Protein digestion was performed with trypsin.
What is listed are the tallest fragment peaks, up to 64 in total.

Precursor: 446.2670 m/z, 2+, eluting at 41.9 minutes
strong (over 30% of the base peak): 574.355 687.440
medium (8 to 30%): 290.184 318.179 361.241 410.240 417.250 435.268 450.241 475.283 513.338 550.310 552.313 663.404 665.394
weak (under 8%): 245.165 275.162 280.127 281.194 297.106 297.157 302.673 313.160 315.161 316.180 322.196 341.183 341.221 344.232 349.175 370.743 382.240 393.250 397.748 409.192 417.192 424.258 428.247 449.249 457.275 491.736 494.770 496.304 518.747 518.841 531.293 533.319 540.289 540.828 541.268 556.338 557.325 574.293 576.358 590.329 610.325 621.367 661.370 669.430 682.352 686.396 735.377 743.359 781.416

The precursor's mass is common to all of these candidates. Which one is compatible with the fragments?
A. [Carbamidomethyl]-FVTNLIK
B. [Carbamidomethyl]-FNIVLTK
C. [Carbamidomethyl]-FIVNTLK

[Carbamidomethyl]-FIVNTLK (C). The number of matched b and y ions is 1 for A, 3 for B and 7 for C.

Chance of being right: 85%
Peak assignments: y3 = 361.241 | y4 = 475.283 | y5 = 574.355 | y6 = 687.440 | b2 = 318.179 | b3 = 417.250 | b4 = 531.293 | y4-H2O = 457.275 | y5-H2O = 556.338 | y5-NH3 = 557.325 | y6-H2O = 669.430 | a2 = 290.184 | int IVNT = 428.247